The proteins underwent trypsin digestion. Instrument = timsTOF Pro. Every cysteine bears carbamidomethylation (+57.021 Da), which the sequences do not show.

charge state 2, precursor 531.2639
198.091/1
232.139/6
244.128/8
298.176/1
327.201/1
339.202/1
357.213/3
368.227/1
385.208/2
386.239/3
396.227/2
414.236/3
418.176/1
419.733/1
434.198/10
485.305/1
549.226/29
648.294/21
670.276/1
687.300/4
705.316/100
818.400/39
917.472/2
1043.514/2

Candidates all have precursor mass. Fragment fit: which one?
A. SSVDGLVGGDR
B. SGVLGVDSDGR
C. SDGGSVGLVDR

The answer is B. The b and y ion matches total 0 for A, 10 for B and 0 for C.

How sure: 99%
Peak identities:
y2	232.139
b3	244.128
int GVLG	327.201
b4-H2O	339.202
b4	357.213
int LGVD	385.208
a5	386.239
b5-H2O	396.227
b5	414.236
y4	434.198
y5	549.226
y6	648.294
y7-H2O	687.300
y7	705.316
y8	818.400
y9	917.472